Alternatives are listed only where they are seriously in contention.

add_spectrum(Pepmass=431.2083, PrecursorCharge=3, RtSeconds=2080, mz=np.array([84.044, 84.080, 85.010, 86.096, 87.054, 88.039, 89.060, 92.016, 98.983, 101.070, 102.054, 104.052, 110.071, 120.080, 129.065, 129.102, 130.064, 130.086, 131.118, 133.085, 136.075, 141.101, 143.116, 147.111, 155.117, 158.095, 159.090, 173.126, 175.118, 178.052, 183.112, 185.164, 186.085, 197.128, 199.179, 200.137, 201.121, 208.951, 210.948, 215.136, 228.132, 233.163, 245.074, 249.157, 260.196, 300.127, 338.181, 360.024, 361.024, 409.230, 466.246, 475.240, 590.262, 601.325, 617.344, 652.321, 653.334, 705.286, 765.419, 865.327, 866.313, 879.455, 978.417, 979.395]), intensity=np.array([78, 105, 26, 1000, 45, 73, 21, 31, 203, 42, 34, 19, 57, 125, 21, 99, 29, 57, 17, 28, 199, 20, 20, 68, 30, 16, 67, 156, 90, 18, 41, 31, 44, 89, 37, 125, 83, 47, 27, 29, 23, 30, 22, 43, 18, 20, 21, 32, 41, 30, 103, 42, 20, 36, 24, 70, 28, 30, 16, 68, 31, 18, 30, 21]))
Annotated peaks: y(1) +R (175.118), y(2) +Y (338.181), y(3) +H (475.240), y(4) +D (590.262), y(5) +D (705.286), y(6) +C(cam) (865.327), y(7) +L (978.417), b(2) +IS (201.121), y(1)-NH3 (158.095), b(2)-H2O (183.112), a(2) (173.126), imm L/I (86.096), imm D (88.039), imm H (110.071), imm Y (136.075)
Peptide: ISLLC(cam)DDHYR
How sure: confident, 99%
Close rivals: nothing close
Theoretical neutral mass: 1290.6027 Da; Explained intensity: 46%; Bond coverage: 8 of 9; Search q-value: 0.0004; Species: Mus musculus; Residues the ladder does not order: I1-S2

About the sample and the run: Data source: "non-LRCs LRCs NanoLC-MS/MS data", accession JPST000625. The sample was taken from Mus musculus. The sample: material: neural progenitor cells (CD133+CD24–), lateral ganglionic eminence; genotype: Tet-on H2B-GFP transgenic; treatment: doxycycline pulse at E9.5; time: embryonic day 17.5. enzyme=trypsin. Analysis was carried out on Q Exactive.